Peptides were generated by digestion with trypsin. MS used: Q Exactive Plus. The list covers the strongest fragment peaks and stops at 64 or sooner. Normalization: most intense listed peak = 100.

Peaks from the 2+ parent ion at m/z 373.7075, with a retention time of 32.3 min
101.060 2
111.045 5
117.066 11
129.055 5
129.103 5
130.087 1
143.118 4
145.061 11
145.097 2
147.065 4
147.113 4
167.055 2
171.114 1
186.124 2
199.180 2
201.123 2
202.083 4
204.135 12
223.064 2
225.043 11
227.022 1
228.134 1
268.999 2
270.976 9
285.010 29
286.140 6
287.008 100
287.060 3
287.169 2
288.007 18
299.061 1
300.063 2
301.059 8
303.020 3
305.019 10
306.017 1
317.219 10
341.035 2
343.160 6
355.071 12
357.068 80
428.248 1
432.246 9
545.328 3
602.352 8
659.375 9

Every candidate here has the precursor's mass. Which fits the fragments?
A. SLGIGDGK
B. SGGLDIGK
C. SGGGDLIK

B

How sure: 0.99
Ion assignments:
117.066: a2
129.103: y1-H2O
130.087: y1-NH3
145.061: b2
147.113: y1
186.124: y2-H2O
202.083: b3
204.135: y2
317.219: y3
432.246: y4
545.328: y5
602.352: y6
659.375: y7